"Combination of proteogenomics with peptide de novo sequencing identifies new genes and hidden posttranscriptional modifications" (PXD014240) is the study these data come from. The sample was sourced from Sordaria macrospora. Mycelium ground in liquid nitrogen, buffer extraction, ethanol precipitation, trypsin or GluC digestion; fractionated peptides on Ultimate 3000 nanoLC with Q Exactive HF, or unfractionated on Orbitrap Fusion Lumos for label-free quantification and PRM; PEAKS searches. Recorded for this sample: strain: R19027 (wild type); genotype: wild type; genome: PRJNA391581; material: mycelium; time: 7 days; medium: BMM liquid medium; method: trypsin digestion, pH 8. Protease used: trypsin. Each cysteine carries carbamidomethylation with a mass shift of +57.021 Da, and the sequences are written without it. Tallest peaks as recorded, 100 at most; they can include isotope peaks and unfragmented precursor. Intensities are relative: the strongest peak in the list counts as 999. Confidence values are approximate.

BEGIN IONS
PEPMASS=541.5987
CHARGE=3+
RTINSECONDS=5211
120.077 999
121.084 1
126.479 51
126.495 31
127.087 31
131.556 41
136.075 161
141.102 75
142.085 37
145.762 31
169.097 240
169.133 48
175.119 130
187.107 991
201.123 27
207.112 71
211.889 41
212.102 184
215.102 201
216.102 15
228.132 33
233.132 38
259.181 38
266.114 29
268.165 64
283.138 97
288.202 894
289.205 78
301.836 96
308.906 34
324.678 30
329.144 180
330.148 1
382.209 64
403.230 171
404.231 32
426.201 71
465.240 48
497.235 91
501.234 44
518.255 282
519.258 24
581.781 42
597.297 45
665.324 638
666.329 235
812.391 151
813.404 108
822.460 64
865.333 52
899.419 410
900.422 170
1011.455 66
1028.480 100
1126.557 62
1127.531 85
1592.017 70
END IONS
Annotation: 175.119 y1; 288.202 y2; 403.230 y3; 518.255 y4; 665.324 y5; 812.391 y6; 899.419 y7; 1126.557 y9; 215.102 b2; 329.144 b3; 426.201 b4; 497.235 b5; 501.234 y4-17; 187.107 a2; 141.102 int PA-28; 169.097 int PA; 212.102 int NP; 228.132 int VQ; 268.165 int PAV; 283.138 int NPA; 382.209 int VNPA; 289.205 y2 iso1; 330.148 b3 iso1; 404.231 y3 iso1; 519.258 y4 iso1; 666.329 y5 iso1; 900.422 y7 iso1
Proposed peptide: DVNPAVQSFFDDLR (confidence 0.99)
Mods: none
Theoretical neutral mass: 1621.7736 Da
Cleavages seen: 11 of 13
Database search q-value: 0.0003
Protein match: Fimbrin (SMACR_06170, A0A8S8ZRL9)
Position in protein: 427-440
Taxon: Sordaria macrospora
Measured neutral mass: 1621.774 Da
Specificity: one end was not made by the enzyme